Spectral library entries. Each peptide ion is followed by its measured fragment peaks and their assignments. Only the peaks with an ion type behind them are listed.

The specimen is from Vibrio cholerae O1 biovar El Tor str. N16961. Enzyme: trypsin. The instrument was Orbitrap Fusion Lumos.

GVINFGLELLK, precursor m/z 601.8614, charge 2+
(120.081 260) "Imm-F"
(129.103 669) "a2"
(130.086 78) "y1-NH3"
(143.118 96) "int(GL-CO)"
(147.113 223) "y1"
(157.097 182) "b2"
(171.113 86) "int(GL)"
(228.134 271) "int(IN)"
(260.197 134) "y2"
(262.119 73) "int(NF)"
(270.180 82) "b3"
(300.155 101) "int(GLE)"
(319.142 80) "int(NFG)"
(373.282 123) "y3"
(413.242 91) "int(GLEL)"
(502.327 114) "y4"
(615.406 82) "y5"
(672.429 593) "y6"
(819.498 676) "y7"
(916.516 237) "y8-NH3"
(933.541 1000) "y8"
(1029.593 100) "y9-NH3"
(1046.625 362) "y9"
Confidence: 0.99